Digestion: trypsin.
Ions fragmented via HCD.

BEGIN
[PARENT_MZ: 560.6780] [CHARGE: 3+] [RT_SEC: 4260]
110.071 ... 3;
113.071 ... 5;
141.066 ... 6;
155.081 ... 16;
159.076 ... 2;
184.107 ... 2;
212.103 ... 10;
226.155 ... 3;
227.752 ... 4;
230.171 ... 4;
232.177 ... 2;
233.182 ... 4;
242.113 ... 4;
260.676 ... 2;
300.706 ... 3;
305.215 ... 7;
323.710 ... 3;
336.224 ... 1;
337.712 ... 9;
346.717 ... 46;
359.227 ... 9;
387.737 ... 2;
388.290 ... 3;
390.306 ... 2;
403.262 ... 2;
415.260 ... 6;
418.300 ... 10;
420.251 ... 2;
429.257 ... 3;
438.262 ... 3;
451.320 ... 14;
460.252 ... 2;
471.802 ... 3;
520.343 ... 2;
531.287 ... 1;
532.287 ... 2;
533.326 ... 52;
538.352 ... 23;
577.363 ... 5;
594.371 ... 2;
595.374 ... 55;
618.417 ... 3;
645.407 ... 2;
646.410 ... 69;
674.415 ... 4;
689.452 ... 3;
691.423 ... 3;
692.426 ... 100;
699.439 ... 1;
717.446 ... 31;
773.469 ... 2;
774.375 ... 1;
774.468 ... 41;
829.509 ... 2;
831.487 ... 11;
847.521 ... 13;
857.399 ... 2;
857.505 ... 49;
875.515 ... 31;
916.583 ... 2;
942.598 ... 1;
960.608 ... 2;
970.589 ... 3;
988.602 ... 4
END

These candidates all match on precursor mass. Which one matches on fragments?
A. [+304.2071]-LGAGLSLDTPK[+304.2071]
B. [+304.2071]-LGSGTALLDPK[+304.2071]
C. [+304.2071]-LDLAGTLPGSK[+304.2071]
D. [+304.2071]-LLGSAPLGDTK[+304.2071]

C. Matching b and y ions: 3 for A, 3 for B, 13 for C and 2 for D.

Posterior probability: 0.99
Peaks accounted for: {"int GT-H2O": 141.066, "int PG": 155.081, "int GT": 159.076, "int PGS": 242.113, "y2-H2O 2+": 260.676, "cleaved tag": 305.215, "y4-H2O 2+": 337.712, "y4 2+": 346.717, "a1": 390.306, "y5 2+": 403.262, "b1": 418.300, "y1": 451.320, "y2-H2O": 520.343, "b2": 533.326, "y2": 538.352, "y3-H2O": 577.363, "y3": 595.374, "a3": 618.417, "b3": 646.410, "y4-H2O": 674.415, "a4": 689.452, "y4": 692.426, "b4-H2O": 699.439, "b4": 717.446, "b5": 774.468, "a6": 847.521, "b6-H2O": 857.505, "b6": 875.515, "a7": 960.608, "b7-H2O": 970.589, "b7": 988.602}